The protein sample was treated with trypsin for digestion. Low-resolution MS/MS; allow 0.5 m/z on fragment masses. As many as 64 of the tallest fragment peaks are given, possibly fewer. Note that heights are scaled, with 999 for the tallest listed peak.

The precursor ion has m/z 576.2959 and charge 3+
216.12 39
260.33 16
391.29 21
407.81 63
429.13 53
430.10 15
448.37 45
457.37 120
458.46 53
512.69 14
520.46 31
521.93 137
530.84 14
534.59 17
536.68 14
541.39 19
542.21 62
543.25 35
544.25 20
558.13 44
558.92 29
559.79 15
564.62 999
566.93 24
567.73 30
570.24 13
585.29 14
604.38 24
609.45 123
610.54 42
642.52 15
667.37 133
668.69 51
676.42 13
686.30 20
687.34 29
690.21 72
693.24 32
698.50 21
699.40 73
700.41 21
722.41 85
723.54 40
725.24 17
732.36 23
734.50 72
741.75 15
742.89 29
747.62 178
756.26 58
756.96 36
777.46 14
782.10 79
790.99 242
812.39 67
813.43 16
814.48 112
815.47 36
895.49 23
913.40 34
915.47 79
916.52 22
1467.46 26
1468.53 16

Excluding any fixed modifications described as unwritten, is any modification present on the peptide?
No reportable modification.

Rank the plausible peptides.
NTDPLTGLTFFEMIK
Confidence: secure

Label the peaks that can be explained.
* 391.29 = y3 +MIK
* 667.37 = y5 +FE
* 814.48 = y6 +F
* 407.81 = y6^2
* 915.47 = y7 +T
* 216.12 = b2 +NT
* 699.40 = b7
* 812.39 = b8 +L
* 913.40 = b9 +T
* 457.37 = b9^2
* 604.38 = b11^2 +FF
* 734.50 = b13^2 +EM
* 790.99 = b14^2 +I
* 747.62 = y13-H2O^2
* 895.49 = b9-H2O
* 448.37 = b9-H2O^2
* 521.93 = b10-H2O^2
* 782.10 = b14-H2O^2
* 700.41 = b7 iso1
* 813.43 = b8 iso1
* 815.47 = y6 iso1
* 916.52 = y7 iso1

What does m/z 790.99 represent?
mz=790.99; ion=b14^2; description=the first 14 residues (NTDPLTGLTFFEMI), charge 2+